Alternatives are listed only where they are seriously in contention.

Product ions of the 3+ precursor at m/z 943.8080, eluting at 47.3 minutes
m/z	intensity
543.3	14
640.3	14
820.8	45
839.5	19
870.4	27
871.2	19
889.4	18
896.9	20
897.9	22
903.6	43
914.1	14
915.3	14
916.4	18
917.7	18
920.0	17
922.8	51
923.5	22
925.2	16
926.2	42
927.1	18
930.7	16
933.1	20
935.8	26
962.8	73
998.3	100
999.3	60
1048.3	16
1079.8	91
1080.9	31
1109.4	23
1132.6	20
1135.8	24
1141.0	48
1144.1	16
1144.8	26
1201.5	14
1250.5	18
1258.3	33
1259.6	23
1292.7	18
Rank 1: SGGINNEYAGQVDVM(+15.99)PTILHLAGIDTK
Reliability: 90%
Modifications: oxidation on M15
Chemical formula: C122H197N33O42S
Error: +0.3 ppm
Bond coverage: 8 of 26
Source protein: Lipoteichoic acid synthase (ltaS, Q99VQ4)
Residues: 516-542
Measured neutral mass: 2828.402 Da
Stretches of unproven order: S1-I4, G10-Q11, D13-K27
Fragment assignments:
543.3  b6
820.8  y15 2+
839.5  y23 3+
870.4  y16 2+
889.4  b9-NH3
925.2  y17-H2O 2+
962.8  y18 2+
998.3  y19 2+
1079.8  y20 2+
1144.1  y21 2+
1201.5  y22 2+
1258.3  y23 2+

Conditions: Sampled organism(s): Staphylococcus aureus. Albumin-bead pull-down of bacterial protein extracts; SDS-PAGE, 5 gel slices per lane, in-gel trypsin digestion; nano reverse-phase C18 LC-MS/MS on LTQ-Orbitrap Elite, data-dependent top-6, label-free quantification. Conditions of this sample: genotype: srtA deletion; treatment: albumin bait; extract: albumin pull-down. For digestion, trypsin was used. MS instrument: LTQ Orbitrap Elite | fragmentation: CID. MS2 resolution: low (0.5 m/z tolerance).